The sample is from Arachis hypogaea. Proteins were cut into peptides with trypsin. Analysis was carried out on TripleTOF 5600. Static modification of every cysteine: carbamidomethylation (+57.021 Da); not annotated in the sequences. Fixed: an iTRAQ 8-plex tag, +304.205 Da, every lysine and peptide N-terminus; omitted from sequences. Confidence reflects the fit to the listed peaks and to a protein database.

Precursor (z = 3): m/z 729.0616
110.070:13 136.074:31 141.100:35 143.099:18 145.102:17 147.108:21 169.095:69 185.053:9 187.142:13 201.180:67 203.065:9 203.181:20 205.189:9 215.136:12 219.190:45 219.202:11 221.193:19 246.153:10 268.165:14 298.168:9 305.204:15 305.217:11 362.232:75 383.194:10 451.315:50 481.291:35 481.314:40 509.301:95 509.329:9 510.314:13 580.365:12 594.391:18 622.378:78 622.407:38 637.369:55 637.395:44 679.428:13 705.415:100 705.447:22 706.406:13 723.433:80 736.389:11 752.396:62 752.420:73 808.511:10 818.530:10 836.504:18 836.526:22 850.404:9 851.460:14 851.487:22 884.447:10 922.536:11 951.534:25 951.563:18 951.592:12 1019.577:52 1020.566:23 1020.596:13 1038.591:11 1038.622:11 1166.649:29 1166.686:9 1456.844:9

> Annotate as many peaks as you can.
- 268.17: int. PAV
- 305.22: cleaved tag
- 362.23: b1
- 383.19: int. PAVN[Deamidated]
- 451.32: y1
- 481.31: a2
- 509.30: b2
- 580.37: y2
- 594.39: a3
- 622.38: b3
- 637.40: y3
- 705.42: b4-H2O
- 723.43: b4
- 752.42: y4
- 818.53: b5-H2O
- 836.53: b5
- 851.49: y5
- 922.54: y6
- 951.53: b6
- 1019.58: y7
- 1020.57: b7-H2O
- 1038.59: b7
- 1166.65: b8

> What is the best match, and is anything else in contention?
GFLTIN[Deamidated]SQPAVN[Deamidated]GEK - 0.99

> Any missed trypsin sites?
Count: 0.

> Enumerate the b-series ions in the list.
b1, b2, b3, b4, b5, b6, b7 and b8.

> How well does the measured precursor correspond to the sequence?
Theoretical m/z 729.0702; mass error -11.8 ppm.

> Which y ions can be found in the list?
y1, y2, y3, y4, y5, y6 and y7.